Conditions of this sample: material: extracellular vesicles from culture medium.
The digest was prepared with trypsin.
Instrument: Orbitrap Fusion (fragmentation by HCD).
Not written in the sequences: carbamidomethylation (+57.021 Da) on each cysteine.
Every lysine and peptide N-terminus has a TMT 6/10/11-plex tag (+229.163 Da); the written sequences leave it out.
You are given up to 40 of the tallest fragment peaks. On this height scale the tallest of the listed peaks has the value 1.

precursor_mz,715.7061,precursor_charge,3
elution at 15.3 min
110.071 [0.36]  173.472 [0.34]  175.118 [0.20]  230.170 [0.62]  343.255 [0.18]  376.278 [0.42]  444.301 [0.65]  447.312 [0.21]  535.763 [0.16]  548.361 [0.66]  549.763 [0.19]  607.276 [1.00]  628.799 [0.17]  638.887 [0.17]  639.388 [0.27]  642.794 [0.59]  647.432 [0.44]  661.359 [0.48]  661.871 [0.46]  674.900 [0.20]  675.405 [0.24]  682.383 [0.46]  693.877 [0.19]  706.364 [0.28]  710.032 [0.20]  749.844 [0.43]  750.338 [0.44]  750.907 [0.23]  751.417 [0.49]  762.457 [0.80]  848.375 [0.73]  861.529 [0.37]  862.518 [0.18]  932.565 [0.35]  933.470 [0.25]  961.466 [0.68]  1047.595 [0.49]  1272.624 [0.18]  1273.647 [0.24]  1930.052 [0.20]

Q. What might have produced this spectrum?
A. SNECQLHDAVDVTAK, almost certain, 99%

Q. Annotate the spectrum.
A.
mz,ion
607.28,b(8)++
762.46,y(5)
848.38,b(5)
961.47,b(6)
548.36,y(3)
230.17,cleaved tag
642.79,b(9)++
1047.60,y(8)
647.43,y(4)
749.84,b(11)++
376.28,y(1)
861.53,y(6)
110.07,imm(H)
932.57,y(7)
933.47,a(6)
447.31,y(2)
710.03,precursor-NH3+++
549.76,b(7)++

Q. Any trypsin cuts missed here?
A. No site was missed.

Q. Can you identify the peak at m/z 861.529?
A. m/z 861.529 is y(6): the last 6 residues (VDVTAK), charge 1+.

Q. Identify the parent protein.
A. DOMON domain-containing protein (CHLRE_06g278103v5, A0A2K3DNU6), residues 579 to 593.